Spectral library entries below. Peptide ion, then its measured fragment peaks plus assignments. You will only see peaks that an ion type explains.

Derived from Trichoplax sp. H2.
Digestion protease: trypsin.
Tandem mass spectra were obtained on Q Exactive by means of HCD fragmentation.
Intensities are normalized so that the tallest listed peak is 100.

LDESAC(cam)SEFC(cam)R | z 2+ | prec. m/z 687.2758
[175.12, 15] y1;
[201.12, 74] a2;
[229.12, 100] b2;
[427.19, 100] b4-H2O;
[482.21, 17] y3;
[611.26, 25] y4;
[698.30, 20] y5;
[858.32, 64] y6;
[929.36, 19] y7;
[1016.38, 59] y8
Assignment confidence: high